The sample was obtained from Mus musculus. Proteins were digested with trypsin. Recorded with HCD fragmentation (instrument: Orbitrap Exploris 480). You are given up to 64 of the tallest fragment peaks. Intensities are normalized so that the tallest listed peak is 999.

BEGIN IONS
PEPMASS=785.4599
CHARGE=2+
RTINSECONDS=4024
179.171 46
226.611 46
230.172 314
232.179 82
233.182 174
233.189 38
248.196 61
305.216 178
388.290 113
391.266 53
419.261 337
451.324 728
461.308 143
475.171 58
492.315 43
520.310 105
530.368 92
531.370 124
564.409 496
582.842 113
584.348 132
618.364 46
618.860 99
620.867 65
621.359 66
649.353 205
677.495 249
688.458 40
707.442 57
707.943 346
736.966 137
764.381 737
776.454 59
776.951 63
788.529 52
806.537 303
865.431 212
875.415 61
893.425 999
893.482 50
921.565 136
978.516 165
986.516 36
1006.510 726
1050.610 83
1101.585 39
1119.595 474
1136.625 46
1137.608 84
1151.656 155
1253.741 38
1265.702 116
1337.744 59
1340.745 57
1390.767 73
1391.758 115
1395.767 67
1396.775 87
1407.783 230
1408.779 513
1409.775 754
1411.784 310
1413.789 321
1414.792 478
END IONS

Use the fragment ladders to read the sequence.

In neutral form, the 2+ precursor at m/z 785.4599 has a mass of 1568.905 Da.

y fragments, read from the C-terminus, starting with one water and one proton (19.018):
y1 451.324: +432.306 = K(+304.21)
y2 564.409: +113.085 = L/I
y3 677.495: +113.086 = L/I
y4 806.537: +129.042 = E
y5 921.565: +115.028 = D
y6 1050.610: +129.045 = E
y7 1151.656: +101.046 = T
Gap between the last y ion and the whole peptide (MH+): 418.26 = N with the terminal +304.21

b series, read from the N-terminus, starting from a proton (1.007):
b1 419.261: +418.254 = N with the terminal +304.21
b2 520.310: +101.049 = T
b3 649.353: +129.043 = E
b4 764.381: +115.028 = D
b5 893.425: +129.044 = E
b6 1006.510: +113.085 = L/I
b7 1119.595: +113.085 = L/I
The last b ion falls 432.31 short of MH+ minus water, which corresponds to K(+304.21)

Assigned peptide [+304.2071]-NTEDEILK[+304.2071], theoretical mass 1568.891 Da. The masses do not tell L from I, so that choice is not read from the ladders.

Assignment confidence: almost certain
Marked peaks:
451.32: y1
564.41: y2
677.50: y3
806.54: y4
921.57: y5
1050.61: y6
1151.66: y7
419.26: b1
520.31: b2
649.35: b3
764.38: b4
893.43: b5
1006.51: b6
1119.60: b7
788.53: y4-18
875.42: b5-18
1101.59: b7-18
391.27: a1
492.32: a2
621.36: a3
865.43: a5
978.52: a6
776.45: prec-18^2+
776.95: prec-17^2+
475.17: int(TEDE)
305.22: cleaved tag